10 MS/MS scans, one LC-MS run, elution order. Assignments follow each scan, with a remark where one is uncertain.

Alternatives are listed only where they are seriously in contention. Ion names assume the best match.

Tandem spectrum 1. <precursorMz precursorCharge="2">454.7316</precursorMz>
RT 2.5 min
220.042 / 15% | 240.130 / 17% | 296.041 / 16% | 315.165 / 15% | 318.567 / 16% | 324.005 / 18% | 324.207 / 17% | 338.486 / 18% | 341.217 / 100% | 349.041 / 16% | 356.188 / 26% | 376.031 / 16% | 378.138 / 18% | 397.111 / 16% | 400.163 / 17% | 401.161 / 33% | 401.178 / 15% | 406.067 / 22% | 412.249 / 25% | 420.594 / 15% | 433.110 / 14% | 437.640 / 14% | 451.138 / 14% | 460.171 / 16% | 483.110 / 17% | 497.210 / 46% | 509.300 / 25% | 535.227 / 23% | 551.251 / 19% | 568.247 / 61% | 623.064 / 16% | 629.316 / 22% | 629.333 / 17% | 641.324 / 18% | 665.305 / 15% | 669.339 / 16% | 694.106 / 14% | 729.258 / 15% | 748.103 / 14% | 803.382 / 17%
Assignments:
341.217  y_3 +PPK
412.249  y_4 +A
509.300  y_5 +P
669.339  y_6 +C[Carbamidomethyl]
240.130  b_2 +[Glu->pyro-Glu]-EK
400.163  b_3 +C[Carbamidomethyl]
497.210  b_4 +P
568.247  b_5 +A
665.305  b_6 +P
Putative peptide: [Glu->pyro-Glu]-EKC[Carbamidomethyl]PAPPK
Est. probability: 0.35
Observed mass: 907.449 Da

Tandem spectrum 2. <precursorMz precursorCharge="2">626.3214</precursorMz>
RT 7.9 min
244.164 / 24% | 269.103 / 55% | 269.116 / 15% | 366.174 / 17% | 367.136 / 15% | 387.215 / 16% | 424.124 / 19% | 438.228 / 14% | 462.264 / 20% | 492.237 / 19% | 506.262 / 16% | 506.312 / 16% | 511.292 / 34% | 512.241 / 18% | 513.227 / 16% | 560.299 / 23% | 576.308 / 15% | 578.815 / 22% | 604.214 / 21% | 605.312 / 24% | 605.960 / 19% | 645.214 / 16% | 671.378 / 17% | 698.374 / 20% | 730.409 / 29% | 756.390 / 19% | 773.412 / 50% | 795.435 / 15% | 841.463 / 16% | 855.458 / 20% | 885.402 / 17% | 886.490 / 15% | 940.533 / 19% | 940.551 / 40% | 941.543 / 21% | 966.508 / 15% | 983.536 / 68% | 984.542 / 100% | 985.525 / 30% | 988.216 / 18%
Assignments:
244.164  y_2 +PK
773.412  y_7
387.215  y_7++
886.490  y_8 +I
983.536  y_9 +P
269.103  b_2 +HM
756.390  y_7-NH3
966.508  y_9-NH3
Putative peptide: HMPIPK[Carbamyl]SSSPK
Est. probability: 0.40
Observed mass: 1250.628 Da

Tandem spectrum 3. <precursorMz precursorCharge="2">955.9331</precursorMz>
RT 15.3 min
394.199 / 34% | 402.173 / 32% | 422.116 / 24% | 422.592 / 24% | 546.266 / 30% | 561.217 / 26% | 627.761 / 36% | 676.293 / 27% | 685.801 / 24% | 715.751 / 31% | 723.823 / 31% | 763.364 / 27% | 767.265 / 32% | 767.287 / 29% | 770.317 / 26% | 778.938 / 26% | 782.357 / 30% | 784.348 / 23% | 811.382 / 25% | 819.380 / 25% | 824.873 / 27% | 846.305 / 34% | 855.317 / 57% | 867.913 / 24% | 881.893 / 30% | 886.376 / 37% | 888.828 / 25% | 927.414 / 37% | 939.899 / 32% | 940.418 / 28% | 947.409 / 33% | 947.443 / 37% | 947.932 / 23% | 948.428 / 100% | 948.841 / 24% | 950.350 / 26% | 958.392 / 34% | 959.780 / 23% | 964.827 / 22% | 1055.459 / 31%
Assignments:
819.380  y_15++
886.376  b_7
782.357  b_14++
723.823  b_13-H2O++
947.443  precursor-NH3++
Putative peptide: LC[Carbamidomethyl]QHFEAVHSGTPVTNN
Est. probability: 0.45
Observed mass: 1909.852 Da

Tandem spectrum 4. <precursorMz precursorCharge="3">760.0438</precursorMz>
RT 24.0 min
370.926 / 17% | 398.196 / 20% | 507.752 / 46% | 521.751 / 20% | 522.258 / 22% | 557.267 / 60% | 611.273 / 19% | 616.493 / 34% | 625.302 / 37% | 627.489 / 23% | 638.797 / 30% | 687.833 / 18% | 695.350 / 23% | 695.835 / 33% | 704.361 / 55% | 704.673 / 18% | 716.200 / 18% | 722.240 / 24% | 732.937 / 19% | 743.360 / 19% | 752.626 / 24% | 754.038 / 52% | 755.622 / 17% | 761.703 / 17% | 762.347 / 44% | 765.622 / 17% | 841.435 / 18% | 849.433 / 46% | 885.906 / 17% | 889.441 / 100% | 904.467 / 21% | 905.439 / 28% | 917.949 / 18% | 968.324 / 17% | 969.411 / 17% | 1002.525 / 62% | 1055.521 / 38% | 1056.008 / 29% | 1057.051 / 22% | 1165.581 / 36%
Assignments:
704.361  y_6
889.441  y_8 +QG
1002.525  y_9 +L
1165.581  y_10 +Y
849.433  y_15++
917.949  y_16++ +H
1055.521  y_19++ +SST
905.439  b_9
521.751  b_10++ +H
557.267  b_11++ +A
638.797  b_12++ +Y
695.350  b_13++ +L
754.038  precursor-H2O+++
522.258  b_10++ isotope
Putative peptide: PASSTHPNLHAYLQGNTQVSR
Est. probability: 0.90
Monoisotopic mass: 2277.1250 Da
Observed mass: 2277.110 Da

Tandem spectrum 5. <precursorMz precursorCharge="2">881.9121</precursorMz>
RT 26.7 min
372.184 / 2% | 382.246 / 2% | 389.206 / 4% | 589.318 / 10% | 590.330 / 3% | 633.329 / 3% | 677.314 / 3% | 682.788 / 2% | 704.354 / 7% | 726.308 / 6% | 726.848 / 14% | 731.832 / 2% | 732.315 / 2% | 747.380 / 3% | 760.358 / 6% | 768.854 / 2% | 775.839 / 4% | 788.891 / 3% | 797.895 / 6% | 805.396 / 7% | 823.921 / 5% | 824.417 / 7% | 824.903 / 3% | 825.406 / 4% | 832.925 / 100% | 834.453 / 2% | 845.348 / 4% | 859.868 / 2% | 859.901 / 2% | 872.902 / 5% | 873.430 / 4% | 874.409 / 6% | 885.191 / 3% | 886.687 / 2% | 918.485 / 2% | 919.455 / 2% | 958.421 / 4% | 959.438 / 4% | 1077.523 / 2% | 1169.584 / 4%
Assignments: no assignments
Putative peptide: no reliable match
Observed mass: 1761.810 Da

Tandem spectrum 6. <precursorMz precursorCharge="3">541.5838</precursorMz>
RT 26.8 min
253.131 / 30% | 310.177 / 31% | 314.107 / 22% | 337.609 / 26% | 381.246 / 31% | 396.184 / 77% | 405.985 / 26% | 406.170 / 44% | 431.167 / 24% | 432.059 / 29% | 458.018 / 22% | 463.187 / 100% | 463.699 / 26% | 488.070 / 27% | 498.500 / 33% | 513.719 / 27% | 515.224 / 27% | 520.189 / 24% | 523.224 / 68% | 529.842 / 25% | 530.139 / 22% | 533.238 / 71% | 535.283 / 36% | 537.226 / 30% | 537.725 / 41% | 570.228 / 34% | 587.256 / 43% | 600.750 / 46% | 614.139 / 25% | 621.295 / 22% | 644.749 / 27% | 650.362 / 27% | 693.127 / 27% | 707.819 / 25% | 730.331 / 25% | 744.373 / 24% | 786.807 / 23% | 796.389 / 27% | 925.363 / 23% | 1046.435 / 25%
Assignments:
310.177  y_2 +YK
396.184  b_4
533.238  b_5 +H
406.170  b_7++ +YD
925.363  b_8 +N
463.187  b_8++
600.750  b_10++ +FQ
515.224  b_5-H2O
730.331  b_12-NH3++
Putative peptide: QVAD[Dehydrated]HYDNFQIYK
Est. probability: 0.60
Close rivals: QVADHYD[Dehydrated]NFQIYK (0.15)
Observed mass: 1621.730 Da

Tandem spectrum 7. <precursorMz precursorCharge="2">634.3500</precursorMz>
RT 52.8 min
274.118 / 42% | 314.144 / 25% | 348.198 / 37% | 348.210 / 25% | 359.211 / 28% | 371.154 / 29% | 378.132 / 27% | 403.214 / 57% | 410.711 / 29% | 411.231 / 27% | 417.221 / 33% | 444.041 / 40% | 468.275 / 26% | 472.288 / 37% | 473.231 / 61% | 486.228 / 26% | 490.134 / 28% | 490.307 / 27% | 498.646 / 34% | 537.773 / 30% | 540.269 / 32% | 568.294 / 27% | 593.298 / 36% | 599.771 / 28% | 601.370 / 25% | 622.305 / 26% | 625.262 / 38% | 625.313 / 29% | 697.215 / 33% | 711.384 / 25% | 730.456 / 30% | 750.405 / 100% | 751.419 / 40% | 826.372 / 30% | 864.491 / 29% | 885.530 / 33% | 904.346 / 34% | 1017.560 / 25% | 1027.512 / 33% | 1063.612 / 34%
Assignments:
403.214  y_4
540.269  y_5 +H
750.405  y_7 +PI
1063.612  y_10 +SLL
274.118  b_3-H2O
Putative peptide: FGSLLPIHPVTS
Est. probability: 0.70
Observed mass: 1266.685 Da

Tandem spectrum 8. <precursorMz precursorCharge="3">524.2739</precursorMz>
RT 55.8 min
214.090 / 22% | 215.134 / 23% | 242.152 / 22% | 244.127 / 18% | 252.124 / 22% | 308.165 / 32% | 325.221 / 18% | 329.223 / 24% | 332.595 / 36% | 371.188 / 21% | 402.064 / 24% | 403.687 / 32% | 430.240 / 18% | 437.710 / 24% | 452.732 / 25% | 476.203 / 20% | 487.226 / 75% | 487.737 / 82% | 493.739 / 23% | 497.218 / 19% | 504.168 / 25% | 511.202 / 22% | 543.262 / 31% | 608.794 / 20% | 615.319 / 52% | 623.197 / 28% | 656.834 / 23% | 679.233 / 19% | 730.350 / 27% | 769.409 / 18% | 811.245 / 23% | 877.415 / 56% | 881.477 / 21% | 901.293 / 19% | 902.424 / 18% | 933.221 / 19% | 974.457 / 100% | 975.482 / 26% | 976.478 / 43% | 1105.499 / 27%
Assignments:
487.226  y_4
615.319  y_5 +K
308.165  y_5++
730.350  y_6 +D
877.415  y_7 +F
974.457  y_8 +P
487.737  y_8++
608.794  y_10++ +LE
242.152  b_2 +LQ
656.834  y_11-NH3++
244.127  internal-DK
Putative peptide: LQLLEPFDKWD[Dehydrated]GK
Est. probability: 0.85
Monoisotopic mass: 1569.8191 Da
Observed mass: 1569.800 Da

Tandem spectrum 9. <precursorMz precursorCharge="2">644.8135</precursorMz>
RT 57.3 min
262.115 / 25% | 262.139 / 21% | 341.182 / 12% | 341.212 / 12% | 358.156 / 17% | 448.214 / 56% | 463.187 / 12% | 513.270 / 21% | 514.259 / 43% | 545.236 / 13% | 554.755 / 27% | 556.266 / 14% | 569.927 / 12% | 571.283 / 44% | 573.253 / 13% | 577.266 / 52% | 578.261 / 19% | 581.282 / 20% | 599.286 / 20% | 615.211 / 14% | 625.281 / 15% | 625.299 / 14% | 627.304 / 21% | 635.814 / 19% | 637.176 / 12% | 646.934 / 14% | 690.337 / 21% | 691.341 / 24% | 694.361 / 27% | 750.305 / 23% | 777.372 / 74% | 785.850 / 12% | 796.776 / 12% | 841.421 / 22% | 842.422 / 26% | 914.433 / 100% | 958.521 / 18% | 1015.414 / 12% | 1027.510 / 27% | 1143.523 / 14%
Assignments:
262.139  y_2 +DK
448.214  y_3 +W
577.266  y_4 +E
690.337  y_5 +L
777.372  y_6 +S
914.433  y_7 +H
571.283  y_9++ +NI
262.115  b_2 +FN
599.286  b_5 +IHS
841.421  b_7 +LE
1027.510  b_8 +W
514.259  b_8++
581.282  b_5-H2O
694.361  b_6-H2O
635.814  precursor-H2O++
Putative peptide: FNIHSLEWDK
Est. probability: 0.99
Monoisotopic mass: 1287.6248 Da
Observed mass: 1287.612 Da

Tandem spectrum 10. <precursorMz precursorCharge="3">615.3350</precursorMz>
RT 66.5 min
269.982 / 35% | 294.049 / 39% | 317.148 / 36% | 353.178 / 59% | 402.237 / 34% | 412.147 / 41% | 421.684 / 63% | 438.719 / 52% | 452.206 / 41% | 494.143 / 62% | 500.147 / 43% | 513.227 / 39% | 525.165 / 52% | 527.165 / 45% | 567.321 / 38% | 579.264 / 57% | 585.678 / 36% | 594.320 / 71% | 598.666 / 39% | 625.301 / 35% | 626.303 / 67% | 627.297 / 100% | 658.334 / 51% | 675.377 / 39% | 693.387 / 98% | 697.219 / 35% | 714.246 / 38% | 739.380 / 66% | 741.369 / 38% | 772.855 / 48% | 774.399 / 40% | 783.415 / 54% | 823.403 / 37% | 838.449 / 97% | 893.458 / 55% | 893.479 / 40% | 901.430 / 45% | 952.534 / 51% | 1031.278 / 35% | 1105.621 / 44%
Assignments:
626.303  y_5
739.380  y_6 +L
838.449  y_7 +V
594.320  b_5
693.387  b_6 +V
893.479  b_8 +EA
1105.621  b_10 +IV
353.178  b_3-NH3
675.377  b_6-H2O
Putative peptide: QIQE[Dehydrated]LVEAIVLPMNHK
Est. probability: 0.20
Close rivals: QIQELVE[Dehydrated]AIVLPMNHK (0.15)
Observed mass: 1842.983 Da

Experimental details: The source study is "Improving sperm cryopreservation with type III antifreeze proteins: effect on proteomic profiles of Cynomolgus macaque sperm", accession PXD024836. The study asks how antifreeze protein III (AFP III) protects cynomolgus macaque sperm during cryopreservation. Sperm proteomes of three groups were compared: fresh sperm, sperm frozen-thawed without AFP III, and sperm frozen-thawed with 0.1 µg/ml AFP III. Washed sperm were sonicated in lysis buffer, and protein was quantified by BCA and digested with trypsin. Peptides were separated on a 25 cm C18 column with a nanoElute UHPLC and analysed label-free on a timsTOF Pro in PASEF mode. Experimental condition: organism: Macaca fascicularis; material: sperm. The protease used was trypsin. Instrument for these spectra: timsTOF Pro.